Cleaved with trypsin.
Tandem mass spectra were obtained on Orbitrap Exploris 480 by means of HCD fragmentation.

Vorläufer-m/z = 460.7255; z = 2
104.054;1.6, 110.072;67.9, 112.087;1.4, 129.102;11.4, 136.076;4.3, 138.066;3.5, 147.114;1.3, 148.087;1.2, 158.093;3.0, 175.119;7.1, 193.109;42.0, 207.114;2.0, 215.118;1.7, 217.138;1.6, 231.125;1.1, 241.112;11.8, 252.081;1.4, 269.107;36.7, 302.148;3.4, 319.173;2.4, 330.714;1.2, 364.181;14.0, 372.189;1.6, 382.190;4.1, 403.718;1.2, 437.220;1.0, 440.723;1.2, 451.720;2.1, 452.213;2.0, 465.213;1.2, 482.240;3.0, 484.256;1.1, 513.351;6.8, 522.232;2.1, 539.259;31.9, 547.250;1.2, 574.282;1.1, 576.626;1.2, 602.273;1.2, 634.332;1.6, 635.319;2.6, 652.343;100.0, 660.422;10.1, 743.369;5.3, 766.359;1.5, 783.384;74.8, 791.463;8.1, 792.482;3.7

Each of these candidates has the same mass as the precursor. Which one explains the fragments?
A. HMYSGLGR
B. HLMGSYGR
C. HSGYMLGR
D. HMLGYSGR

Answer: D, HMLGYSGR. Ion matches (b and y): 4 for A, 5 for B, 2 for C and 9 for D.

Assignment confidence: very high
Marked peaks: 175.12 is y1; 319.17 is y3; 482.24 is y4; 539.26 is y5; 652.34 is y6; 783.38 is y7; 269.11 is b2; 382.19 is b3; 602.27 is b5; 158.09 is y1-NH3; 302.15 is y3-NH3; 465.21 is y4-NH3; 522.23 is y5-NH3; 634.33 is y6-H2O; 635.32 is y6-NH3; 766.36 is y7-NH3; 364.18 is b3-H2O; 241.11 is a2; 574.28 is a5; 451.72 is p-H2O++; 452.21 is p-NH3++; 104.05 is immonium M; 110.07 is immonium H; 112.09 is immonium R-NH3; 136.08 is immonium Y